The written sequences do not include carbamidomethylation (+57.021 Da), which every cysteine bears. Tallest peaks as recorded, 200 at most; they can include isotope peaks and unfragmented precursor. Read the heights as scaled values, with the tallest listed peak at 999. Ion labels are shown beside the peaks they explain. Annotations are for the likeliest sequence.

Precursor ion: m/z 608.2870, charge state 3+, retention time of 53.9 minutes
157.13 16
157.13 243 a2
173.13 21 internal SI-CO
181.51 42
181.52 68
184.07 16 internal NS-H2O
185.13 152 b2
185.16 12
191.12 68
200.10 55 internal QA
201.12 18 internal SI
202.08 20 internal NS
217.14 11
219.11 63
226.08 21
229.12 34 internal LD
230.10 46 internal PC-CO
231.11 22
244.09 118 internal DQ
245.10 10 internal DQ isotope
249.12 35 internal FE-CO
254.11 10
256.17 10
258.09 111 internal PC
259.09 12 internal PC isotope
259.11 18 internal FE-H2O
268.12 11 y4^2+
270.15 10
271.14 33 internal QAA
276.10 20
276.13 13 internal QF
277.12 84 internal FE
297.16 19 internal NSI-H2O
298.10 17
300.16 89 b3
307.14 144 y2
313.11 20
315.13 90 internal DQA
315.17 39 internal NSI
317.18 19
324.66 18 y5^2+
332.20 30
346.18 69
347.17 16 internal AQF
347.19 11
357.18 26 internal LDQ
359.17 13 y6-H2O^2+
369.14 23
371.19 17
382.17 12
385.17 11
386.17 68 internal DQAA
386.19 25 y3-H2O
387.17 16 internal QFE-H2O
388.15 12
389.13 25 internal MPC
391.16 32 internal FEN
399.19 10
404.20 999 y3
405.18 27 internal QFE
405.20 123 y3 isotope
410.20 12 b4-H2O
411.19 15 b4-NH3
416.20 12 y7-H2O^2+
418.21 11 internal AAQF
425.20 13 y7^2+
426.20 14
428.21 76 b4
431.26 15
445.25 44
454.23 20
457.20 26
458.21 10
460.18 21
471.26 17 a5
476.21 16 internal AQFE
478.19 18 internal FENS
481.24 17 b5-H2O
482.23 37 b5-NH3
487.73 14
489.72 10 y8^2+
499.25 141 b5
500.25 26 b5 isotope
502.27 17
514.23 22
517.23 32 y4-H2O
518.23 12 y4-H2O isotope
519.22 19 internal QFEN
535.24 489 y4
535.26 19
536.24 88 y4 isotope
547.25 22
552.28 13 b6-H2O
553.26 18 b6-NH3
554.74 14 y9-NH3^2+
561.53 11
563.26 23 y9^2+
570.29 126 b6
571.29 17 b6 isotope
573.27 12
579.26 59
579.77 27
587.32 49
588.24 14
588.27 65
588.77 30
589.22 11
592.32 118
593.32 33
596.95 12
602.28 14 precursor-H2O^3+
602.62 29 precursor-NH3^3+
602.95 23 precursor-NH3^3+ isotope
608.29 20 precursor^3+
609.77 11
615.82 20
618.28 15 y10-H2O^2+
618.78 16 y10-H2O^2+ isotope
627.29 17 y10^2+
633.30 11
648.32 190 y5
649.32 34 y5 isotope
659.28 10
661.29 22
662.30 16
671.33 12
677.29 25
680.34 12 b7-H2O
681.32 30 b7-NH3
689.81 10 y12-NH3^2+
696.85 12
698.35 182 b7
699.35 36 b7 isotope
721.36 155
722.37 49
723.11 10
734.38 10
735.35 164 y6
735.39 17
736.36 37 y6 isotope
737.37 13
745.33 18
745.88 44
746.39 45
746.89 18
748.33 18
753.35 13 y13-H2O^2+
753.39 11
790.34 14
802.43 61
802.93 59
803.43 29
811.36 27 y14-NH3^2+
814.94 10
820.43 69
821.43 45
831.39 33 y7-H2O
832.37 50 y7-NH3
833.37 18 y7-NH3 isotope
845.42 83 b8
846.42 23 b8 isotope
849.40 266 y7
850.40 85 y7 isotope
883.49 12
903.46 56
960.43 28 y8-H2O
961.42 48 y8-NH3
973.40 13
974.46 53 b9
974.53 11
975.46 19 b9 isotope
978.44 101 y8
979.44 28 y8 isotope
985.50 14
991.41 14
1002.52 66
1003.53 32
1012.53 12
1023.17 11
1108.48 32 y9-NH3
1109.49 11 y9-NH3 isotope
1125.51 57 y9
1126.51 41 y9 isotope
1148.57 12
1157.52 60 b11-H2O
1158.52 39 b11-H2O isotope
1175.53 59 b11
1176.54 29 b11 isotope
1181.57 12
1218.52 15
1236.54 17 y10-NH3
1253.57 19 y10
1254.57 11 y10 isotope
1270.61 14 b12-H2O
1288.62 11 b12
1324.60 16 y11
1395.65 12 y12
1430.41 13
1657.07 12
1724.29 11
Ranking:
- ALDQAAQFENSIMPCK: secure
Modifications: only the fixed ones
Molecular formula: C77H123N21O26S2
Theoretical neutral mass: 1821.8390 Da
Precursor error: +0.1 ppm
Bonds covered: 13 of 15
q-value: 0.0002
Protein: adenylate kinase (CHLRE_01g029750v5, A0A2K3E6L7)
Protein positions: 149-164
Observed mass: 1821.839 Da

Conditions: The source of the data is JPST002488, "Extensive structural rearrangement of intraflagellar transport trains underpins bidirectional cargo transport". The sample under study is from Chlamydomonas reinhardtii. Conditions of this sample: strain: CC-4422 (dhc1b-3, mt+); genotype: dhc1b-3 temperature-sensitive dynein-2 heavy chain mutant; material: cilia; treatment: 34 °C for 10 hours, in situ DSSO cross-linking; medium: Tris-acetate-phosphate (TAP); extract: DSSO cross-linked peptides, size exclusion chromatography fraction; fraction: SEC C4. Protein digestion was performed with trypsin. Source instrument: Orbitrap Eclipse.